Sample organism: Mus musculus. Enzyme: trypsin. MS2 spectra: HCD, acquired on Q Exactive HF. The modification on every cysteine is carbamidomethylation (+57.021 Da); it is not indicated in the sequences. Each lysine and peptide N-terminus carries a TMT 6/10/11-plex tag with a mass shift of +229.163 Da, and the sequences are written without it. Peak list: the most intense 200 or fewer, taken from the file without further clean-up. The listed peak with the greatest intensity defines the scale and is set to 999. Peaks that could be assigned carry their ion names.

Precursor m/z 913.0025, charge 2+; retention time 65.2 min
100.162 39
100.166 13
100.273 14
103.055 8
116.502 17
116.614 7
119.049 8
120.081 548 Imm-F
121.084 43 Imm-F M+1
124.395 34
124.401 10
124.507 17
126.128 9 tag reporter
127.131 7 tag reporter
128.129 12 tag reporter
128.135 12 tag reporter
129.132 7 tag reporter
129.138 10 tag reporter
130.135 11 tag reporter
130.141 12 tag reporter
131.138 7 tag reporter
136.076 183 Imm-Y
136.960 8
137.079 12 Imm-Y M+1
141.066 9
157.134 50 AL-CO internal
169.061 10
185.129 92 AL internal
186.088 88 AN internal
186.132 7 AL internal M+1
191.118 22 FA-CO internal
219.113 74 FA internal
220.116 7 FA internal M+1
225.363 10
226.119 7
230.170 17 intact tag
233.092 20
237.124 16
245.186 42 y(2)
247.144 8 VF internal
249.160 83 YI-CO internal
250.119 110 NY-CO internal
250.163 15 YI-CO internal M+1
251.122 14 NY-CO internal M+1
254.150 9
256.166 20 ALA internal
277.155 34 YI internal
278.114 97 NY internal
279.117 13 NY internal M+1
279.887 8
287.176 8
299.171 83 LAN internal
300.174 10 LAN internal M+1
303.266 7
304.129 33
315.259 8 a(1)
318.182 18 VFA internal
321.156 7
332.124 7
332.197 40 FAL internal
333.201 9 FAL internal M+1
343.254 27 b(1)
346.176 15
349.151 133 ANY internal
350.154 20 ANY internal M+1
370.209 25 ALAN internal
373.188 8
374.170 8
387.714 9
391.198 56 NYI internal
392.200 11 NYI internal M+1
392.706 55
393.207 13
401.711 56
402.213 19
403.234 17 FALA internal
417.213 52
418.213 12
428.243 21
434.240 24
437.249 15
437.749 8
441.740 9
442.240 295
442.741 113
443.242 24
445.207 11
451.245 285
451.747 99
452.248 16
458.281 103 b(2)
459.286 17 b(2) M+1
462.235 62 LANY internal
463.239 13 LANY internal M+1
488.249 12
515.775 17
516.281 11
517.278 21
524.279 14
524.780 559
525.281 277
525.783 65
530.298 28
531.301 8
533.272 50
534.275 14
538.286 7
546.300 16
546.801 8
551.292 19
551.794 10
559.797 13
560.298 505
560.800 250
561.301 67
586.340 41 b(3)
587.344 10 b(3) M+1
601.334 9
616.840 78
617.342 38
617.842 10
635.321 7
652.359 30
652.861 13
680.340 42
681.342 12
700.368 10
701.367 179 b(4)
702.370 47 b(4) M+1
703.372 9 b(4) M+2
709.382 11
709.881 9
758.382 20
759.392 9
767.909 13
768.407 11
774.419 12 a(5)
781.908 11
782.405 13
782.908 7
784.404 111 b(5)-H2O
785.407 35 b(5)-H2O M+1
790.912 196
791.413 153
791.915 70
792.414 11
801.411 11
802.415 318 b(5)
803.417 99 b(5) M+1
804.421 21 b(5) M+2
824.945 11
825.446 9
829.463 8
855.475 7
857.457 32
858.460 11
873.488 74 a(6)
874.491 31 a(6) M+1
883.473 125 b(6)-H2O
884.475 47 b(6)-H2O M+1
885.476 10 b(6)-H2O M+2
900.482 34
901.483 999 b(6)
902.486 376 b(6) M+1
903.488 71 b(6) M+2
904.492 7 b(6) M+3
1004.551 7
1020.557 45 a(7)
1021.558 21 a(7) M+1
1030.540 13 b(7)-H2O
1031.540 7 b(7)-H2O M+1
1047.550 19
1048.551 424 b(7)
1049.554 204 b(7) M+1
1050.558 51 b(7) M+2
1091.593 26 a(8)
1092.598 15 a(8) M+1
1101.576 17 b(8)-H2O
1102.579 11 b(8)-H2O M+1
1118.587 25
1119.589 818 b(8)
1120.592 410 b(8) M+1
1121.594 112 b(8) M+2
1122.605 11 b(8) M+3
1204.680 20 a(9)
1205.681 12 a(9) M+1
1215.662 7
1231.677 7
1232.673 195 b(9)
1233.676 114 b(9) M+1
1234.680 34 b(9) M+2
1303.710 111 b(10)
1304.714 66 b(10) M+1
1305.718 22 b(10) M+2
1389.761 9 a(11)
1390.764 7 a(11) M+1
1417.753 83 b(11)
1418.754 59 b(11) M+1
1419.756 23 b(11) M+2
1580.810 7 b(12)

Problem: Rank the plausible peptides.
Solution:
1. LDQDTVFALANYIL (prob. 99%)

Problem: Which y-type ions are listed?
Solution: y2.